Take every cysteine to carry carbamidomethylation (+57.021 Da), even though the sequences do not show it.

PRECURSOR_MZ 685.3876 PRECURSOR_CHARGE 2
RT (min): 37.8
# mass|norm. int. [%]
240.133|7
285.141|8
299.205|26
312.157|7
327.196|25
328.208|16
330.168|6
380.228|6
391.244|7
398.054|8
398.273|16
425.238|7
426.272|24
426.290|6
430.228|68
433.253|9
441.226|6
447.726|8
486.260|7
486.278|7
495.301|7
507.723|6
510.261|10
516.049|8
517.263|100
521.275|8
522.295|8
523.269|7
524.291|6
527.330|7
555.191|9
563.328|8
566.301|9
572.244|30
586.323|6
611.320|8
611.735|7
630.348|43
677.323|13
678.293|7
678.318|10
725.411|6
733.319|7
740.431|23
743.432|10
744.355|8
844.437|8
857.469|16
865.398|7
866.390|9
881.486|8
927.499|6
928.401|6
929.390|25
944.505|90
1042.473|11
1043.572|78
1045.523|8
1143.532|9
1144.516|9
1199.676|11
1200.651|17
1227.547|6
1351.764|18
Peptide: AVGVVSNLLSPEGK - 0.99
Formula: C60H104N16O20 | Bonds covered: 8 of 13 | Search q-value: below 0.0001 | Protein: Methionine synthase (metH, Q57FI9) | Location: 888-901 | Taxon: Brucella abortus | Observed mass: 1368.761 Da | Residues whose order the peaks leave open: A1-V2, G3-V4, P11-K14
Peak annotations: 430.228 = y4; 517.263 = y5; 630.348 = y6; 743.432 = y7; 857.469 = y8; 944.505 = y9; 1043.572 = y10; 522.295 = y10++; 1199.676 = y12; 426.272 = b5; 740.431 = b8; 725.411 = y7-H2O; 495.301 = b6-H2O
Looks chimeric with: IDTLDELDYM(+15.99)K [z=2] - 330.168 = b3; 929.390 = y7; 1042.473 = y8; 1143.532 = y9

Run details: Material from Brucella abortus was analysed. The study characterises Mpc, a lipid transport complex with homology to the Mla and Pqi systems, in Brucella abortus, looking at its roles in envelope stress tolerance, macrophage survival and outer membrane vesicle lipid composition. This proteomics dataset is a Strep-tag pull-down of MpcA from a strain carrying chromosomal MpcA-StrepTag, used to identify its interaction partners. Recorded for this sample: material: cell lysate; extract: Strep-tag affinity pull-down of MpcA (MagStrep XT beads). Digestion protease: trypsin. Recorded on timsTOF Pro.